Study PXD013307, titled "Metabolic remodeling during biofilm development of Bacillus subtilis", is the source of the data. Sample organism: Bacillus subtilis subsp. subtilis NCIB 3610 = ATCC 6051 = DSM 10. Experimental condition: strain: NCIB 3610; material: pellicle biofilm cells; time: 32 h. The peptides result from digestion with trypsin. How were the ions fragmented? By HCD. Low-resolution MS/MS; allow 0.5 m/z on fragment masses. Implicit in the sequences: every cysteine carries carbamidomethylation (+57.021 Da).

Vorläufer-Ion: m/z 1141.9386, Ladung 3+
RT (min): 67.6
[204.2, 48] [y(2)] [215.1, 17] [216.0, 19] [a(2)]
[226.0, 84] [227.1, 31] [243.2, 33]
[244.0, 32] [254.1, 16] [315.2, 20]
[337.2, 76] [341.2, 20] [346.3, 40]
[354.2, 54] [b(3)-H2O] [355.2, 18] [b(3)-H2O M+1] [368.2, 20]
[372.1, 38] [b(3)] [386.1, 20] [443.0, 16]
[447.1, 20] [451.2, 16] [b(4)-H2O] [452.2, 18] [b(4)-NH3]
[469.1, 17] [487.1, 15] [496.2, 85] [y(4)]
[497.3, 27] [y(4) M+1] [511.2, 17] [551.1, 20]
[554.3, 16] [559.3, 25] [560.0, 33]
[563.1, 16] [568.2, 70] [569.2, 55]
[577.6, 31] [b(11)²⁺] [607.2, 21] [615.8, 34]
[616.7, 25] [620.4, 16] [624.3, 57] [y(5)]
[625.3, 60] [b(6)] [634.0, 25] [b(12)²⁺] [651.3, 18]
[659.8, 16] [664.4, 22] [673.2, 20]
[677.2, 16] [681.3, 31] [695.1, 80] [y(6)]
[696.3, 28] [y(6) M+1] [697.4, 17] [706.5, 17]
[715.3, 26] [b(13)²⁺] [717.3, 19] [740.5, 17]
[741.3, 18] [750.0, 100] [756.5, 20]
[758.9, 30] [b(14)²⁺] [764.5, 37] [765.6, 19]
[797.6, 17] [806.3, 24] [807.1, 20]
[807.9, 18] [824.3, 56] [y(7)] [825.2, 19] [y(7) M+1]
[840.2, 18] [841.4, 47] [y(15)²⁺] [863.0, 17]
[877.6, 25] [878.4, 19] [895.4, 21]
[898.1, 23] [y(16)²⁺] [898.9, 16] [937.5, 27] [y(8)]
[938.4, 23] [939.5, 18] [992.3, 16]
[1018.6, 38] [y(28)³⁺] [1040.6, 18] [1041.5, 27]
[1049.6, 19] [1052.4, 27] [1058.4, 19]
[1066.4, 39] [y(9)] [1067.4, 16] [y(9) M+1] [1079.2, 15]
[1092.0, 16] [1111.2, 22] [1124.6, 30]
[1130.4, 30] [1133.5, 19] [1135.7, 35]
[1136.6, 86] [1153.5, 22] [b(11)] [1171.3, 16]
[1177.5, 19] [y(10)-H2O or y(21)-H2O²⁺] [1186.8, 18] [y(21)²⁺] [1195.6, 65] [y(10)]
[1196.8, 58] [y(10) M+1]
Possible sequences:
- ENKPGVSNLLTIYSILGNTTIEELEAKYEGK	almost certain, 99%
Modified residues: none
Elemental formula: C152H247N37O52
Monoisotopic mass: 3422.7821 Da
Precursor mass error: +3.5 ppm
Explained intensity: 38%
Bonds covered: 17 of 30
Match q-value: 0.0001
Species: Bacillus subtilis
Measured neutral mass: 3422.794 Da
Residues whose order the peaks leave open: E1-K3, P4-V6, S7-L10, G17-I21, Y28-E29, G30-K31